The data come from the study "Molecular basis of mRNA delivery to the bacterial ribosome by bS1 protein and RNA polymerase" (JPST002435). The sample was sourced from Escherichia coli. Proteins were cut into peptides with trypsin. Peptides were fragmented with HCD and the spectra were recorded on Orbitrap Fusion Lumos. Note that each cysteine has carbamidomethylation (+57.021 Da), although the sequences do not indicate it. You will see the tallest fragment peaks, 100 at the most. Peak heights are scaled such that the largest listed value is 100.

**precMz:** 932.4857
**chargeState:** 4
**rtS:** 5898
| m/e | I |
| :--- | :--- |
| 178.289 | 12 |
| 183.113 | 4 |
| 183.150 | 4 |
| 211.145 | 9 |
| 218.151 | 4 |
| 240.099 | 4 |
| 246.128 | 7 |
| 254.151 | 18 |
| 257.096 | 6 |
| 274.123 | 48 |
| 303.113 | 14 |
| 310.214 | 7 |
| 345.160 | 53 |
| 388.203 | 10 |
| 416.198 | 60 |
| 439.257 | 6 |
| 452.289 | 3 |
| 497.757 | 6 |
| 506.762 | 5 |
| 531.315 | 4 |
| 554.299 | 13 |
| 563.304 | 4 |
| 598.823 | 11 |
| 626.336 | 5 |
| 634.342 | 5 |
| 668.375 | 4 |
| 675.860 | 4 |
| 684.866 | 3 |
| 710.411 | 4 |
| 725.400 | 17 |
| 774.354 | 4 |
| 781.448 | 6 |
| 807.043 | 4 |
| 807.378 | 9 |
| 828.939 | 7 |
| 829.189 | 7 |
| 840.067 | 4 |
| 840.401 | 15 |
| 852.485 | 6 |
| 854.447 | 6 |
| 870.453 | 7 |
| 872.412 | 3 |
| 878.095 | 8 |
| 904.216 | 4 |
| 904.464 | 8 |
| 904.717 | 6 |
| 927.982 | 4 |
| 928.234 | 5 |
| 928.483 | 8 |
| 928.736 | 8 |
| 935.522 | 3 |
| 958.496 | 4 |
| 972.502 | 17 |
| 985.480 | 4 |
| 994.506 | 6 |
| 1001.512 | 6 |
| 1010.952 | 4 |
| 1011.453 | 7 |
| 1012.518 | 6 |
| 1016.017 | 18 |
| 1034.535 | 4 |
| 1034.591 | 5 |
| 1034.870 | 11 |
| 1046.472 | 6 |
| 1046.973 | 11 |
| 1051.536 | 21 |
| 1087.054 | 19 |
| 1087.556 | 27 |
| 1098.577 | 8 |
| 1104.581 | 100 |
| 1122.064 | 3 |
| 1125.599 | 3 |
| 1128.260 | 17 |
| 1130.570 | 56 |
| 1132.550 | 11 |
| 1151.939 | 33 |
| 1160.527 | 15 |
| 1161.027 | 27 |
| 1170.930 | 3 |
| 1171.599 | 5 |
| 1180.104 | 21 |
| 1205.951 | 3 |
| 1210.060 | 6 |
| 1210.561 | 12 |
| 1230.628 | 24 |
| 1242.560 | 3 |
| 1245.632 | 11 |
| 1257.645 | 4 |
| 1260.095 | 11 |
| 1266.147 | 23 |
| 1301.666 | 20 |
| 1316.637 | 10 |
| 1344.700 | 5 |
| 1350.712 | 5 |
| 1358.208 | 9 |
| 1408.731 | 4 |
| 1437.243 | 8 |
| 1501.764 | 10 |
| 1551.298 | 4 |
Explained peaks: y2 at 218.151; y5 at 531.315; y6 at 668.375; y8 at 870.453; y9 at 985.480; y10 at 1132.550; y11 at 1245.632; y12 at 1344.700; y18++ at 972.502; y19++ at 1016.017; y20++ at 1051.536; y21++ at 1087.054; y22++ at 1130.570; y23++ at 1180.104; y24++ at 1230.628; y25++ at 1266.147; y26++ at 1301.666; y27++ at 1358.208; y28++ at 1408.731; y29++ at 1437.243; y29+++ at 958.496; y30++ at 1501.764; y30+++ at 1001.512; y31++ at 1551.298; y31+++ at 1034.535; y33+++ at 1104.581; y34+++ at 1128.260; y35+++ at 1151.939; y36++++ at 904.216; b2 at 274.123; b3 at 345.160; b4 at 416.198; b6 at 626.336; b7 at 725.400; b8 at 854.447; b10 at 1012.518; b11 at 1125.599; y22-NH3++ at 1122.064; y23-NH3++ at 1171.599; y25-NH3++ at 1257.645; b10-H2O at 994.506; b14-H2O at 1350.712; a2 at 246.128; a4 at 388.203; p-H2O++++ at 927.982; p-NH3++++ at 928.234; internal-PL-CO at 183.150; internal-PL at 211.145; internal-CAA at 303.113; internal-PLV at 310.214; internal-PLVE at 439.257; y36++++ M+1 at 904.464; y36++++ M+2 at 904.717; p-NH3++++ M+1 at 928.483; p-NH3++++ M+2 at 928.736; y31+++ M+1 at 1034.870; y21++ M+1 at 1087.556
Assignment: LCAAPLVEGTLAATVSAASGADIDKVIFDAMHALEAK
Match probability: 99%
Alternative assignments: none
Modifications: only the fixed ones
Error: +3.4 ppm
From protein: PEP-dependent dihydroxyacetone kinase, phosphoryl donor subunit DhaM (dhaM, P37349)
Location: 95-131
Neutral mass: 3725.914 Da
Residues whose order the peaks leave open: P5-L6, G20-K25, A30-M31, A33-E35, A36-K37